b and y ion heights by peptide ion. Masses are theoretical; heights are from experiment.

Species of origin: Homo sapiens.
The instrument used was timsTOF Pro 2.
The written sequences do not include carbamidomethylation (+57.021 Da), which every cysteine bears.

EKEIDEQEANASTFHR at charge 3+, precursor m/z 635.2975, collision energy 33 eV
[872.400]=1.000 [b7];[647.326]=0.900 [y5];[1289.587]=0.888 [y11];[702.811]=0.841 [y12²⁺];[359.685]=0.629 [y6²⁺]
[500.271]=0.629 [b4];[1001.442]=0.629 [b8];[832.406]=0.594 [y7];[629.283]=0.583 [b11²⁺];[718.363]=0.565 [y6]
[1186.522]=0.541 [b10];[1344.591]=0.535 [b12];[1160.544]=0.412 [y10];[1072.479]=0.247 [b9]

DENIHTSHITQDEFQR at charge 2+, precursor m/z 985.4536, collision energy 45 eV
[579.289]=1.000 [y4];[359.120]=0.972 [b3];[609.263]=0.804 [b5];[1260.597]=0.570 [y10];[710.310]=0.393 [b6]
[1047.485]=0.093 [b9]

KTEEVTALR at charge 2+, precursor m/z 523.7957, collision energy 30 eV
[817.441]=1.000 [y7];[918.489]=0.828 [y8];[587.304]=0.611 [b5];[359.240]=0.606 [y3];[559.356]=0.505 [y5]
[688.399]=0.434 [y6];[460.288]=0.288 [y4];[759.388]=0.146 [b7]

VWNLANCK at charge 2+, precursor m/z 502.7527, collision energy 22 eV
[719.350]=1.000 [y6];[492.223]=0.808 [y4];[400.198]=0.662 [b3];[905.430]=0.601 [y7];[286.155]=0.460 [b2]
[605.308]=0.313 [y5]

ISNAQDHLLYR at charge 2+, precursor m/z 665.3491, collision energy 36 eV
[701.409]=1.000 [y5];[564.350]=0.547 [y4];[816.436]=0.441 [y6];[386.203]=0.380 [b4];[1015.532]=0.330 [y8]

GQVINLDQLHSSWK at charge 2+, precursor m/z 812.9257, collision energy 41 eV
[507.256]=1.000 [y4];[981.536]=0.899 [b9];[333.192]=0.804 [y2];[420.224]=0.772 [y3];[285.156]=0.741 [b3]
[644.315]=0.709 [y5];[1227.612]=0.658 [y10];[398.240]=0.538 [b4];[757.399]=0.506 [y6];[1340.696]=0.462 [y11]
[1000.485]=0.456 [y8];[625.367]=0.392 [b6];[512.283]=0.285 [b5];[1113.569]=0.253 [y9];[885.458]=0.222 [y7]
[868.452]=0.196 [b8]

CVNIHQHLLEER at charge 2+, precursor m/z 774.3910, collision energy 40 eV
[924.490]=1.000 [y7];[796.431]=0.895 [y6];[374.149]=0.853 [b3];[659.372]=0.716 [y5];[1115.578]=0.547 [b9]
[1288.676]=0.484 [y10];[1002.494]=0.421 [b8];[624.292]=0.368 [b5];[1061.549]=0.263 [y8]